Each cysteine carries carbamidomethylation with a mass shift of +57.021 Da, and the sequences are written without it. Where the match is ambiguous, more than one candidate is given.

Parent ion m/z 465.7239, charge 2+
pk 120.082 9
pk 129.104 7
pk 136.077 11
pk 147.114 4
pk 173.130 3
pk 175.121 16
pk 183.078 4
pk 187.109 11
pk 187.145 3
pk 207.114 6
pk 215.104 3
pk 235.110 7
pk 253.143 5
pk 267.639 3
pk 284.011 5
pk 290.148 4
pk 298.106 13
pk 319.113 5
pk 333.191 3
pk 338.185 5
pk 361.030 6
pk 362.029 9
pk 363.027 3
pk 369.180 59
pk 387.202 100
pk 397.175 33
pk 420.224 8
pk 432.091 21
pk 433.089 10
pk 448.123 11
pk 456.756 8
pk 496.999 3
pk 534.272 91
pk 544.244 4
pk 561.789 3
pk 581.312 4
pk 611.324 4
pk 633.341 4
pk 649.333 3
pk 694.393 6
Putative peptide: [-17.0265]-QADVFPDR (firm)
Mods: cyclisation to pyroglutamate on the N-terminus | Elemental formula: C41H59N11O14 | Calculated monoisotopic mass: 929.4243 Da | Error: +9.6 ppm | Share of listed intensity explained: 69% | Observed mass: 929.433 Da | Order not fixed by the main ion series: Q1-A2
Labelled peaks: immonium F 120.082 | y1 175.121 | b2 183.078 | int. DV-CO 187.109 | int. DV 215.104 | y4++ 267.639 | y2 290.148 | b3 298.106 | a4 369.180 | y3 387.202 | b4 397.175 | y4 534.272 | b5 544.244 | y5 633.341

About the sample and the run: The sample derives from Homo sapiens. Enzymatic digestion was performed using trypsin. Fragmentation used: HCD.